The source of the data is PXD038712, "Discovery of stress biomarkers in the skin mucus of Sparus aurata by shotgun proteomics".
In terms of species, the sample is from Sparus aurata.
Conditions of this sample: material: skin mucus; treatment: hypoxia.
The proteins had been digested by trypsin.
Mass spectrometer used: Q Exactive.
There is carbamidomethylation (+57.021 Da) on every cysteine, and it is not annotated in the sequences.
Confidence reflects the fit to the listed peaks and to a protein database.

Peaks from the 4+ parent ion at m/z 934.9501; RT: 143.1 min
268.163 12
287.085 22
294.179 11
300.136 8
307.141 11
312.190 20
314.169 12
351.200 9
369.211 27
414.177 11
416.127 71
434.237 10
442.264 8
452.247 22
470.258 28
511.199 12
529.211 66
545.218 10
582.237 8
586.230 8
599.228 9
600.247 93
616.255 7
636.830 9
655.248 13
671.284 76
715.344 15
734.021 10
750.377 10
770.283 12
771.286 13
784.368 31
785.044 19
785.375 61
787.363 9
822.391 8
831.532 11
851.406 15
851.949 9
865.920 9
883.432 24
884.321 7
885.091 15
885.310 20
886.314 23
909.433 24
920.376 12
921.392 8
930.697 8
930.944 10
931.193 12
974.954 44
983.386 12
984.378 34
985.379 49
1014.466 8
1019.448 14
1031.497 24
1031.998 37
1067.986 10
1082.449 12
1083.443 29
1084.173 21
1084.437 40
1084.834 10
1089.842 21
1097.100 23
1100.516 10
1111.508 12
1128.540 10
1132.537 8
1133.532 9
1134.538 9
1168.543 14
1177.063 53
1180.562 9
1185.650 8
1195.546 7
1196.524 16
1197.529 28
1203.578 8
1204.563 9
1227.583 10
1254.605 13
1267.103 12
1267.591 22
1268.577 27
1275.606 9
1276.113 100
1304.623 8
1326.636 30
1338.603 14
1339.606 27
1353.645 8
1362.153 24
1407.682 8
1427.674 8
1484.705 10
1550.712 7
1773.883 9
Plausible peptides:
1. TPIGTPAMNMATPTPGHLMSMTPEQLQAWRWER (prob. 0.99)
Modifications: none
Elemental formula: C163H254N46O47S4
Monoisotopic mass: 3735.7782 Da
Mass error: -1.9 ppm
Bond coverage: 16 of 32
Source protein: Splicing factor 3B subunit 1 (SF3B1, A0A671YK81)
Residues: 368-400
Measured neutral mass: 3735.771 Da
Assigned peaks: 1276.113 y21++, 1177.063 y19++, 974.954 y15++, 1326.636 y22++, 470.258 b5, 369.211 b4, 1362.153 y23++, 883.432 b9, 909.433 y14++, 1267.591 y21-NH3++, 452.247 b5-H2O, 1089.842 y28+++, 312.190 b3, 785.044 y19+++, 1168.543 b23++, 1111.508 b22-NH3++, 1267.103 y21-H2O++, 268.163 int PIG, 931.193 precursor-NH3++++ 2nd isotope, 294.179 b3-H2O, 414.177 int PAMN, 1128.540 y18++, 1484.705 y25++, 930.944 precursor-NH3++++ isotope, 545.218 int PAMNM, 1227.583 y20++, 351.200 b4-H2O, 865.920 y13++, 636.830 y9++, 1014.466 b10, 300.136 int PAM, 1427.674 y24++, 442.264 a5, 930.697 precursor-NH3++++, 616.255 int PAMNMA